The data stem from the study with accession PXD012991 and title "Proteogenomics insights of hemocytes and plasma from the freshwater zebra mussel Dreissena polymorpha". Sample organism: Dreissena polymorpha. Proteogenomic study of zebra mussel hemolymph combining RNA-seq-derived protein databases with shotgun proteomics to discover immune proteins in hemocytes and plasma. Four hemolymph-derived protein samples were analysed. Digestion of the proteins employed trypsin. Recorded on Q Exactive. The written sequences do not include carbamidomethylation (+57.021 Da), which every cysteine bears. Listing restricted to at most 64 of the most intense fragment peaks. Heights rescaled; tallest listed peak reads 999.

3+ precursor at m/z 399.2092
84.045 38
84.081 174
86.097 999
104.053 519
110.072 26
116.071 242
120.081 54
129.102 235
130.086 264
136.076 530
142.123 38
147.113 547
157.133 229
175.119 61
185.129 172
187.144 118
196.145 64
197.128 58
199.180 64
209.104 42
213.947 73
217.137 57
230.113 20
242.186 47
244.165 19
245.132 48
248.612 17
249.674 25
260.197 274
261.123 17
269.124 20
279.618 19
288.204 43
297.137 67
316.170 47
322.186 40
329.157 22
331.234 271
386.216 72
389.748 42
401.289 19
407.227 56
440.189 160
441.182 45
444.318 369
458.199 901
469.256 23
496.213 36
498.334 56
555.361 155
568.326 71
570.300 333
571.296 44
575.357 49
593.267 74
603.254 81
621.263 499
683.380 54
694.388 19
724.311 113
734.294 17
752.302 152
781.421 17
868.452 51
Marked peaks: {"147.11": "y1", "260.20": "y2", "331.23": "y3", "444.32": "y4", "575.36": "y5", "458.20": "b4", "621.26": "b5", "752.30": "b6", "129.10": "y1-H2O", "130.09": "y1-NH3", "242.19": "y2-H2O", "269.12": "b2-NH3", "440.19": "b4-H2O", "603.25": "b5-H2O", "734.29": "b6-H2O", "593.27": "a5", "724.31": "a6", "157.13": "int. LA-CO", "185.13": "int. LA", "217.14": "int. ML-CO", "245.13": "int. ML", "316.17": "int. MLA", "329.16": "int. RGD", "84.05": "imm E-H2O", "84.08": "imm K-NH3", "86.10": "imm L/I", "104.05": "imm M", "136.08": "imm Y"}
Rank 1: ERGDYMLAIK [very strong, 99%]
Modified residues: none | Monoisotopic mass: 1194.6067 Da | Backbone bonds with an ion: 6 of 9 | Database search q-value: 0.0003 | From protein: Uncharacterized protein (DPMN_118122, A0A9D4JN80) | Location: 3813-3822 | Stretches of unproven order: E1-D4